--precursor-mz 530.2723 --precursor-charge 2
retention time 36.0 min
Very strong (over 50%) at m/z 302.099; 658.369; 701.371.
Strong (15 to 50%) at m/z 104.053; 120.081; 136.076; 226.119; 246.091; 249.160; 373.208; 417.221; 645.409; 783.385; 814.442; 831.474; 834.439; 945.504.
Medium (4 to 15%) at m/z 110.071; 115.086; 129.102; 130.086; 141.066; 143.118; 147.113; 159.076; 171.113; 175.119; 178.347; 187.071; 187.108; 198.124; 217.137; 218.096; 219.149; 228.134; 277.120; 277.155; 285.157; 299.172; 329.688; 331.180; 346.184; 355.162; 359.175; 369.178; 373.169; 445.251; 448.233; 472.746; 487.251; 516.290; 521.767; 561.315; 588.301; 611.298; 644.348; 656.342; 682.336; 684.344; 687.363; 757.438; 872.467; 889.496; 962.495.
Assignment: [+43.0058]-AMIGQVAGGGR (good)
Modifications: carbamylation on the N-terminus | Formula: C42H74N16O14S | Monoisotopic mass: 1058.5291 Da | Precursor mass error: +0.9 ppm | Bonds covered: 8 of 10 | Residues whose order the peaks leave open: none
Assignments:
- 104.053: imm(M)
- 175.119: y1
- 218.096: a2
- 228.134: int VAG
- 246.091: b2
- 285.157: int GQV
- 299.172: int IGQ
- 331.180: a3
- 346.184: y4
- 359.175: b3
- 417.221: y5
- 516.290: y6
- 644.348: y7
- 684.344: y8-NH3
- 701.371: y8
- 945.504: y10

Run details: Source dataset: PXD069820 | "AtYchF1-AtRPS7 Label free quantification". Sample source (organism): Arabidopsis thaliana. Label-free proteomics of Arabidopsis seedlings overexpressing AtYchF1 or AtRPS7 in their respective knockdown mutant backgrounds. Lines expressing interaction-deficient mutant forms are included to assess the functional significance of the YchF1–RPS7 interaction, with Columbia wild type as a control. Sample details: material: whole seedlings; time: 11 days old. Digested with trypsin. The instrument in this experiment was Orbitrap Fusion Lumos; ions were fragmented by HCD.